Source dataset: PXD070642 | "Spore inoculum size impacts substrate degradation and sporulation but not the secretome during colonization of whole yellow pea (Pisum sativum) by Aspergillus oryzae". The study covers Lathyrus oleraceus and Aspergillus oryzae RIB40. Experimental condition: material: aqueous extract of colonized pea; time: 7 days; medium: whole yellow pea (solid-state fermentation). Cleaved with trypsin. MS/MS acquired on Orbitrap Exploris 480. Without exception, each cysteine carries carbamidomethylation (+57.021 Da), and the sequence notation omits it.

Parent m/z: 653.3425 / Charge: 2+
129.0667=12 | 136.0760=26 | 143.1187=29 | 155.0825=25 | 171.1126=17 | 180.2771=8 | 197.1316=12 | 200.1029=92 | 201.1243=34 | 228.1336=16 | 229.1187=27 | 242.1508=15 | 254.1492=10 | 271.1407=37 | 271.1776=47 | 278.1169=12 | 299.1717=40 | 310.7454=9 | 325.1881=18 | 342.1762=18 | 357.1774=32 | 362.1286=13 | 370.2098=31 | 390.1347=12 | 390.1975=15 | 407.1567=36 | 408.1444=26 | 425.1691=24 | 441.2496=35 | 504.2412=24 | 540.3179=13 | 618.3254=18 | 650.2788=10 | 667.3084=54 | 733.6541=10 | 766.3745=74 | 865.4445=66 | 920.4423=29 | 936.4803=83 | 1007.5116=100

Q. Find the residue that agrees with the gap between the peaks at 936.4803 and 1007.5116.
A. Here the gap is 71.0313, a match for alanine (A) with its residue mass of 71.0371.

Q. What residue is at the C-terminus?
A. K, that is, lysine.

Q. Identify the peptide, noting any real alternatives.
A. AGAVAAVVYNNEK
Certainty: 0.99
Runners-up: nothing close

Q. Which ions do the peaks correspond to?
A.
129.0667  b2
136.0760  imm Y
143.1187  internal AV-CO
171.1126  internal AV
200.1029  b3
228.1336  internal GAV
242.1508  internal AVA
271.1776  a4
299.1717  b4
370.2098  b5
390.1975  y3
441.2496  b6
504.2412  y4
540.3179  b7
650.2788  y5-NH3
667.3084  y5
766.3745  y6
865.4445  y7
936.4803  y8
1007.5116  y9